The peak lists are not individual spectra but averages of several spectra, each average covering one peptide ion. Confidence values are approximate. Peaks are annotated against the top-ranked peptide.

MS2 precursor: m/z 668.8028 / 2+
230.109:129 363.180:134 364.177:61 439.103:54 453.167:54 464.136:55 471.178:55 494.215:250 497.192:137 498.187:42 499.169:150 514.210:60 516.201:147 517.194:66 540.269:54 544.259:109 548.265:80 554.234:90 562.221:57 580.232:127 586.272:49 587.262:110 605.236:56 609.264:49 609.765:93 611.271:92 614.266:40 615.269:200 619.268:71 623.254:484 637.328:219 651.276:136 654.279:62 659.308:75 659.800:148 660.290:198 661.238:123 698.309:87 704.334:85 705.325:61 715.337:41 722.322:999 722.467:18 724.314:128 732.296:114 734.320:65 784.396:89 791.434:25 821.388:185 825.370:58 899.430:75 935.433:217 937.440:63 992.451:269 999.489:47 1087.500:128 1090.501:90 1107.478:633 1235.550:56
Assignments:
230.109	b(2)
363.180	y(3)
364.177	y(3) M+1
494.215	y(4)
498.187	b(5)-H2O
499.169	b(5)-NH3
516.201	b(5)
554.234	y(10)^2
587.262	a(6)
605.236	y(5)-H2O
609.264	y(11)-H2O^2
609.765	y(11)-NH3^2
615.269	b(6)
623.254	y(5)
659.800	precursor-H2O^2
660.290	precursor-NH3^2
722.322	y(6)
821.388	y(7)
825.370	b(8)-H2O
935.433	y(8)
992.451	y(9)
1107.478	y(10)
1235.550	y(11)
Putative peptide: TQDGNVVEMMGR
Chance of being right: 99%
Mods: none; Elemental formula: C52H89N17O20S2; Intensity explained: 62%; Order not fixed by the main ion series: M10-R12

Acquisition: Organism(s): Zea mays. Fragmentation technique: CID.